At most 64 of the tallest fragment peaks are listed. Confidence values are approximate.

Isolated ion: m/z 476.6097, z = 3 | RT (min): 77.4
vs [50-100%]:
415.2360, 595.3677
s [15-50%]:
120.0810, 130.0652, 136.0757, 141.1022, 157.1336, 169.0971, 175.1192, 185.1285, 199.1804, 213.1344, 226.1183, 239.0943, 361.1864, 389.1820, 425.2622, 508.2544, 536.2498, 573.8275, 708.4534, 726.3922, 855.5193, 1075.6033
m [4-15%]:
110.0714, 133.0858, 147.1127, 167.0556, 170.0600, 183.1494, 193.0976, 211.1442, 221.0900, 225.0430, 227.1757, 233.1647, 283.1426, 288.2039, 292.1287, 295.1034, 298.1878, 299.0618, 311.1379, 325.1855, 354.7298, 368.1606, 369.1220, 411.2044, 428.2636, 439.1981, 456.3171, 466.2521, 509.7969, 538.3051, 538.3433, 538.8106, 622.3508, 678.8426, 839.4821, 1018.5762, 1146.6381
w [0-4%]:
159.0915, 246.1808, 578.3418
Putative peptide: LAPAGYFIGLHIR
Chance of being right: 0.99
Formula: C69H106N18O15
Theoretical neutral mass: 1426.8085 Da
Bond coverage: 11 of 12
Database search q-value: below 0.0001
Protein: Transcriptional regulator, LuxR family (Pden_0786, A1B054)
Protein positions: 17-29
Organism: Paracoccus denitrificans
Precursor neutral mass: 1426.807 Da
Peak annotations:
Imm-H	110.0714
Imm-F	120.0810
Imm-Y	136.0757
AP-28 internal	141.1022
a2	157.1336
AP internal	169.0971
y1	175.1192
b2	185.1285
GY-28 internal	193.0976
y3^2	213.1344
GY internal	221.0900
PAG internal	226.1183
YF-28 internal	283.1426
y2	288.2039
AGY internal	292.1287
y5^2	298.1878
YF internal	311.1379
y6^2	354.7298
GYF internal	368.1606
PAGY internal	389.1820
y11^3	415.2360
y3	425.2622
y7^2	428.2636
AGYF internal	439.1981
y8^2	509.7969
PAGYF internal	536.2498
y9^2	538.3051
y4	538.3433
y9^2+i	538.8106
y10^2	573.8275
y5-17	578.3418
y5	595.3677
y11^2	622.3508
y6	708.4534
y7	855.5193
y8	1018.5762
y9	1075.6033
y10	1146.6381

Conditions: This sample is of Paracoccus denitrificans SD1 origin. Experimental condition: material: cells. For digestion, trypsin was used. Tandem mass spectra were obtained on Orbitrap Exploris 480 by means of HCD fragmentation.